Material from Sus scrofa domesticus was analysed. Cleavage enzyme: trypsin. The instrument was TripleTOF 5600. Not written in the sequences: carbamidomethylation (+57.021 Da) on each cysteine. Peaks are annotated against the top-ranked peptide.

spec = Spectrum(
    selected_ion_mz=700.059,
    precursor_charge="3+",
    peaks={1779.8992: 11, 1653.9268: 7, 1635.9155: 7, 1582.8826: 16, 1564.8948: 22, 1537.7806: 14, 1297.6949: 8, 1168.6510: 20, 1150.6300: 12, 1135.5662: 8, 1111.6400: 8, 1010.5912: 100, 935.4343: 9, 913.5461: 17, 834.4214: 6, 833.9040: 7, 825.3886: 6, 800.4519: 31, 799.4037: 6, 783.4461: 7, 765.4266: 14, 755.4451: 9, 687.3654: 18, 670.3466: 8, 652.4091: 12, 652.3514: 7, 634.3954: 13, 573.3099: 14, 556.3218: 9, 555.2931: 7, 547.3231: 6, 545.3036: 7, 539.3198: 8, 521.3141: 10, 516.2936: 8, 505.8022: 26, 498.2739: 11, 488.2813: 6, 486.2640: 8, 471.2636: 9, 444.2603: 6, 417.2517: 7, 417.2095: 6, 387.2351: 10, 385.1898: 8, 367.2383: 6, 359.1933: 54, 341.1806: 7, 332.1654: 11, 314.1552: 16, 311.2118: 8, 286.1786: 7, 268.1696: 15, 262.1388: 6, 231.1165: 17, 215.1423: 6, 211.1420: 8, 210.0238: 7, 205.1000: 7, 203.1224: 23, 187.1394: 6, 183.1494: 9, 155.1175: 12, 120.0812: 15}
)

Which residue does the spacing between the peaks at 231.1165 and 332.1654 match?
For a gap of 101.0489, the match is threonine (T), with residue mass 101.0477.

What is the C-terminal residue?
K, lysine.

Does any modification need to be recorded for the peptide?
None to report.

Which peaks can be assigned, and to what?
y_2 = 262.1388 | y_3 = 359.1933 | y_6 = 687.3654 | y_7 = 800.4519 | y_8 = 913.5461 | y_9 = 1010.5912 | y_9²⁺ = 505.8022 | y_10 = 1111.6400 | y_10²⁺ = 556.3218 | y_11 = 1168.6510 | y_15 = 1582.8826 | y_16 = 1653.9268 | b_2 = 231.1165 | b_3 = 332.1654 | b_5 = 516.2936 | b_8 = 783.4461 | y_3-H2O = 341.1806 | y_10-H2O²⁺ = 547.3231 | y_15-H2O = 1564.8948 | y_16-H2O = 1635.9155 | b_3-H2O = 314.1552 | b_5-H2O = 498.2739 | b_7-H2O = 652.3514 | b_8-H2O = 765.4266 | a_2 = 203.1224 | a_8 = 755.4451 | internal TIA = 286.1786 | internal PLLNT = 539.3198 | internal PLLNTL = 652.4091 | imm F = 120.0812

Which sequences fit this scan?
#1 VMTIAPGLFGTPLLNTLPDK (confident, 99%)